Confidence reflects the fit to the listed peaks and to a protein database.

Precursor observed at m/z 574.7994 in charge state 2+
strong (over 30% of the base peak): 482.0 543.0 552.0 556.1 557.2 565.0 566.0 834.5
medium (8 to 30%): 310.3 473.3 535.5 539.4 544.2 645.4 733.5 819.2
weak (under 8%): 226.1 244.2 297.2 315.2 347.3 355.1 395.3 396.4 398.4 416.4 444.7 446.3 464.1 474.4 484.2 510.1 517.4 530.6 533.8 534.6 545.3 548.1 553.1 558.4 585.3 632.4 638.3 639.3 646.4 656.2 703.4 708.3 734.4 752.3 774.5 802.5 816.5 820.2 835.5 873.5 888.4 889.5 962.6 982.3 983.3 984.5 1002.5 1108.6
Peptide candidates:
1) ADKTTWVAEK | 99%
Modifications: none
Matched intensity: 28%
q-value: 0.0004
Neutral mass: 1147.584 Da
Order not shown by the fragments: none
What each peak is:
ion	m/z
b3-H2O	297.2
b3	315.2
y3	347.3
b4	416.4
y4	446.3
y8-H2O²⁺ or y8-NH3²⁺	473.3
y8²⁺	482.0
b5	517.4
y9²⁺	539.4
y5	632.4
b6	703.4
y6	733.5
y6 13C	734.4
a7	774.5
b7	802.5
y7-H2O	816.5
y7	834.5
y7 13C	835.5
b8	873.5
y8	962.6
b9	1002.5

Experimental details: Taxon: Bacteroides thetaiotaomicron. Sample details: strain: 3731. Digestion of the proteins employed trypsin. How were the spectra acquired? On LTQ Orbitrap Classic, using CID. MS2 resolution: low (0.5 m/z tolerance).